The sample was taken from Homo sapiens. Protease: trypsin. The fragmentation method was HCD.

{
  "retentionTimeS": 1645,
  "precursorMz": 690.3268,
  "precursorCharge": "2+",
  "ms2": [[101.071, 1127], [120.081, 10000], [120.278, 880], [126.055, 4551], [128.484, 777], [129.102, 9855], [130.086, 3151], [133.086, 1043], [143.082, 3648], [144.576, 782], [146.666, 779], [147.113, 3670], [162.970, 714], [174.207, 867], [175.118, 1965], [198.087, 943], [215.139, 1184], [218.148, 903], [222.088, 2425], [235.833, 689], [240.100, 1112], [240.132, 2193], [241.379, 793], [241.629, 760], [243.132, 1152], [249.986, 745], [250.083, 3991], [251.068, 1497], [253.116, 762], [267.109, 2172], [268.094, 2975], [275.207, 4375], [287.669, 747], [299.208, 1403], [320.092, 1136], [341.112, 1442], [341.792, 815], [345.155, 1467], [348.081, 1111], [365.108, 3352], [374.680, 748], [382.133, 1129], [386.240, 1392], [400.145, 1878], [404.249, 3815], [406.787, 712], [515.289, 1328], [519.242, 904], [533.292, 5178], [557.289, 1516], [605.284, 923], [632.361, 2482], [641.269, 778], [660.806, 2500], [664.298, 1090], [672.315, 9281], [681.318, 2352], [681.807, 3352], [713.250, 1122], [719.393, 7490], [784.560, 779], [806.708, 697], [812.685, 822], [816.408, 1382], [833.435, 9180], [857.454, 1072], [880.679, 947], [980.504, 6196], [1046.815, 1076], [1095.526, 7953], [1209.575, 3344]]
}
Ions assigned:
- y1, 147.113
- y2, 275.207
- y3, 404.249
- y4, 533.292
- y5, 632.361
- y6, 719.393
- y7, 833.435
- y8, 980.504
- y9, 1095.526
- y10, 1209.575
- b3, 400.145
- y1-H2O, 129.102
- y1-NH3, 130.086
- y3-H2O, 386.240
- y7-NH3, 816.408
- b2-H2O, 267.109
- b2-NH3, 268.094
- b3-H2O, 382.133
- a1, 143.082
- precursor-H2O 2+, 681.318
- precursor-NH3 2+, 681.807
- imm(Q), 101.071
- imm(F), 120.081
Proposed peptides: {"[+42.0106]-QNDFNSVEEKK": "99%"}
Mods: acetylation on the N-terminus
Molecular formula: C58H90N16O23
Theoretical neutral mass: 1378.6365 Da
Precursor mass error: +1.9 ppm
Bonds covered: 10 of 10
Source protein: Complement component C7 (C7, P10643)
Protein's organism: Homo sapiens
Precursor neutral mass: 1378.639 Da